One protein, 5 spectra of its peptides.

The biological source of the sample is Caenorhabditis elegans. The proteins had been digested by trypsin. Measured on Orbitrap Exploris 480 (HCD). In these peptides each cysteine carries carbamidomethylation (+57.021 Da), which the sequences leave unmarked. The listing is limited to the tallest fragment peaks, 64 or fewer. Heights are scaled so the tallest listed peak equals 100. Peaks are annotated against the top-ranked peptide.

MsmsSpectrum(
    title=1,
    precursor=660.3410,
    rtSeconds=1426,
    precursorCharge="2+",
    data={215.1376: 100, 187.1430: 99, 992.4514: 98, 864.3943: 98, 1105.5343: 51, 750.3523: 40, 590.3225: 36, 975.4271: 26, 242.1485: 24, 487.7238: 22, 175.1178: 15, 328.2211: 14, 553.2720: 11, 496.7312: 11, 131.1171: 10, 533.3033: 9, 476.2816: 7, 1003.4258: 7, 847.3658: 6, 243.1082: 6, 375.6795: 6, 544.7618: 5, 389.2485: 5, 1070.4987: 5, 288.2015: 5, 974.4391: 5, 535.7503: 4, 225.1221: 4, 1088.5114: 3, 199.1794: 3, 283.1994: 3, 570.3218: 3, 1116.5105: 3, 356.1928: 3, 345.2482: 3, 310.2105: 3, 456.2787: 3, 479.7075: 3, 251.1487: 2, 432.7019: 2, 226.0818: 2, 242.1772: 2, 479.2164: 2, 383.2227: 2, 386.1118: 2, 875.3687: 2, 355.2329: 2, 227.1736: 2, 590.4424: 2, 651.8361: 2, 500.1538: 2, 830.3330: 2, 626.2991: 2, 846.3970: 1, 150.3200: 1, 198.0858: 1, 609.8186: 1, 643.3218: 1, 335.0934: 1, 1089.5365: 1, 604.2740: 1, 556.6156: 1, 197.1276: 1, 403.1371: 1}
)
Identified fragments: 175.1178 y1 +R, 288.2015 y2 +I, 389.2485 y3 +T, 476.2816 y4 +S, 533.3033 y5 +G, 590.3225 y6 +G, 750.3523 y7 +C, 375.6795 y7 2+, 864.3943 y8 +N, 432.7019 y8 2+, 992.4514 y9 +Q, 496.7312 y9 2+, 1105.5343 y10 +I, 553.2720 y10 2+, 609.8186 y11 2+ +L, 215.1376 b2 +TL, 328.2211 b3 +I, 456.2787 b4 +Q, 570.3218 b5 +N, 847.3658 y8-NH3, 974.4391 y9-H2O, 975.4271 y9-NH3, 487.7238 y9-H2O 2+, 1088.5114 y10-NH3, 544.7618 y10-NH3 2+, 197.1276 b2-H2O, 310.2105 b3-H2O, 187.1430 a2, 199.1794 int. LI-CO, 227.1736 int. LI, 242.1485 int. IQ, 243.1082 int. QN, 355.2329 int. LIQ, 356.1928 int. IQN, 403.1371 int. QNC
First choice: TLIQNCGGSTIR - high

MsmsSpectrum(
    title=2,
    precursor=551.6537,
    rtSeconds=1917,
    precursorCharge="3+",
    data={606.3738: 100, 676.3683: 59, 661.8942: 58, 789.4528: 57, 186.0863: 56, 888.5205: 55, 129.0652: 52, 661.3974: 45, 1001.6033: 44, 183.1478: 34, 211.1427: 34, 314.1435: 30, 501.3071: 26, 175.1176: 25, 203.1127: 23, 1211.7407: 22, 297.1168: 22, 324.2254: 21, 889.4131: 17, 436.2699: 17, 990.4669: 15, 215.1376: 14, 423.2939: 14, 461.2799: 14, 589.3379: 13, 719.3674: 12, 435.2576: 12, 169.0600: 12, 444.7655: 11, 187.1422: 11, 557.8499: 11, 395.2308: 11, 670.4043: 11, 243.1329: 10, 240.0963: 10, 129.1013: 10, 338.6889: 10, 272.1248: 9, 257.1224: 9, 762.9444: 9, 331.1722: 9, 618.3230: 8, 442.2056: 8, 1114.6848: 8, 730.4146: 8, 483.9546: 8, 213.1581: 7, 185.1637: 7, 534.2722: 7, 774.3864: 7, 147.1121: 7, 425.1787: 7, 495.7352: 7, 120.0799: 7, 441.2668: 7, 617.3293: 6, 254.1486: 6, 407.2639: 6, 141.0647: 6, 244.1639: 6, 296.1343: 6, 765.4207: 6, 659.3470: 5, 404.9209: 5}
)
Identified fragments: 175.1176 y1 +R, 461.2799 y4 +GTK, 589.3379 y5 +Q, 676.3683 y6 +S, 338.6889 y6 2+, 789.4528 y7 +L, 395.2308 y7 2+, 888.5205 y8 +V, 444.7655 y8 2+, 1001.6033 y9 +I, 501.3071 y9 2+, 1114.6848 y10 +I, 557.8499 y10 2+, 1211.7407 y11 +P, 606.3738 y11 2+, 670.4043 y12 2+ +Q, 762.9444 y14 2+ +GQ, 129.0652 b2 +GA, 186.0863 b3 +G, 314.1435 b4 +Q, 442.2056 b5 +Q, 765.4207 b8 +PII, 659.3470 y6-NH3, 661.3974 y12-H2O 2+, 661.8942 y12-NH3 2+, 296.1343 b4-H2O, 297.1168 b4-NH3, 425.1787 b5-NH3, 183.1478 int. PI-CO, 185.1637 int. IV-CO, 211.1427 int. PI, 213.1581 int. IV, 257.1224 int. QQ, 324.2254 int. PII, 423.2939 int. PIIV
First choice: GAGQQPIIVLSQGTKR - high

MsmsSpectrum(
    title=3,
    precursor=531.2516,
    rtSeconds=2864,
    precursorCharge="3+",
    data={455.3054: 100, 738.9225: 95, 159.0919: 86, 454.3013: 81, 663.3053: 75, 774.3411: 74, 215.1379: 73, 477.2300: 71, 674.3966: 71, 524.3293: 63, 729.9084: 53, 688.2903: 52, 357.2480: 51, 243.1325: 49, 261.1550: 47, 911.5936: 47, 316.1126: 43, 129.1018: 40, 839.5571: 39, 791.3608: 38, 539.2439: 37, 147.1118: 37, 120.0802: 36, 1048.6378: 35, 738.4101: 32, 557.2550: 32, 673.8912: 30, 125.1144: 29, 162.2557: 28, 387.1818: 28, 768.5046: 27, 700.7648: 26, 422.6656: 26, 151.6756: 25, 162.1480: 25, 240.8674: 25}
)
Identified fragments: 147.1118 y1 +K, 261.1550 y2 +N, 477.2300 y4 +SE, 663.3053 y5 +W, 791.3608 y6 +Q, 557.2550 b5, 688.2903 b6 +M, 129.1018 y1-H2O, 774.3411 y6-NH3, 387.1818 y6-H2O 2+, 539.2439 b5-H2O, 159.0919 immonium W
First choice: QALEDMIQWSENK - high

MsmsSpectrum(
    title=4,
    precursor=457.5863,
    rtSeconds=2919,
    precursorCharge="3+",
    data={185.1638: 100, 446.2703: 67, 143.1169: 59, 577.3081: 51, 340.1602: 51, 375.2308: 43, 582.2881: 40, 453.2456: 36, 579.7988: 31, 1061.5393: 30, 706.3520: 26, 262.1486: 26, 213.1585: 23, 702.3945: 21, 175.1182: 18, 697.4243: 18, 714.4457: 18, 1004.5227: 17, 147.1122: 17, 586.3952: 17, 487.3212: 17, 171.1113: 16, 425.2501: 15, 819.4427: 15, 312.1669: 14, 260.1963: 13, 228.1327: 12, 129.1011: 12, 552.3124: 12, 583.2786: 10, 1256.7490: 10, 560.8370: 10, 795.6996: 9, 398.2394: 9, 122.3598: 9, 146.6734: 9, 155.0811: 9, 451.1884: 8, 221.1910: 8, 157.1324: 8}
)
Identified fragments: 175.1182 y1 +R, 262.1486 y2 +S, 375.2308 y3 +L, 446.2703 y4 +A, 577.3081 y5 +M, 706.3520 y6 +E, 819.4427 y7 +L, 1004.5227 y10 +GGA, 1061.5393 y11 +G, 579.7988 y12 2+ +P, 213.1585 b2 +LV, 552.3124 b7, 185.1638 a2, 155.0811 int. PG, 340.1602 int. PGGGA, 453.2456 int. PGGGAL
First choice: LVPGGGALEMALSR - high

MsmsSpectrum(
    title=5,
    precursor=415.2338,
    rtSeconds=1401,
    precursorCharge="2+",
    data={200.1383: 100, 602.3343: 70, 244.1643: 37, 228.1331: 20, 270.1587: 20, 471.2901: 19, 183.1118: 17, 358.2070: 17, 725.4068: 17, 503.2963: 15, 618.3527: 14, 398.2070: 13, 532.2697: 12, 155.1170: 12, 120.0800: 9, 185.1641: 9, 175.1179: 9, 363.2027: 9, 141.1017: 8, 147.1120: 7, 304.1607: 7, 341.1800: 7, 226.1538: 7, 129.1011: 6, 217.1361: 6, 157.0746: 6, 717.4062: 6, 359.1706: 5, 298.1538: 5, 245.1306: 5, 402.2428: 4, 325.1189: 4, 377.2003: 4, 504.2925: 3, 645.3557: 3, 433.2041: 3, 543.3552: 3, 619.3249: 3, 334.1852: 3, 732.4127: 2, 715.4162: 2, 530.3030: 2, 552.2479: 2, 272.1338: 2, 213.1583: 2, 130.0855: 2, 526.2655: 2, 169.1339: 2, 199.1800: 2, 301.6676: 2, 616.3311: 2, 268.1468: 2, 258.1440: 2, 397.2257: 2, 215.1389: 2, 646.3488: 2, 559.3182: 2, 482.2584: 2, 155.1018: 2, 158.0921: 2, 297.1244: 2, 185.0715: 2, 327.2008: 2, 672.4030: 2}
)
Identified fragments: 147.1120 y1 +K, 244.1643 y2 +P, 358.2070 y3 +N, 471.2901 y4 +I, 602.3343 y5 +M, 301.6676 y5 2+, 715.4162 y6 +I, 228.1331 b2 +NI, 359.1706 b3 +M, 129.1011 y1-H2O, 130.0855 y1-NH3, 226.1538 y2-H2O, 341.1800 y3-NH3, 200.1383 a2, 217.1361 int. IM-CO, 245.1306 int. IM
First choice: NIMINPK - high

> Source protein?
T-complex protein 1 subunit gamma (cct-3, Q9N4J8).

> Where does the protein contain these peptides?
GAGQQPIIVLSQGTKR (3-18), QALEDMIQWSENK (130-142), NIMINPK (402-408), LVPGGGALEMALSR (409-422), TLIQNCGGSTIR (452-463).

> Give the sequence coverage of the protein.
The peptides include 62 of the 543 residues of the protein (11%).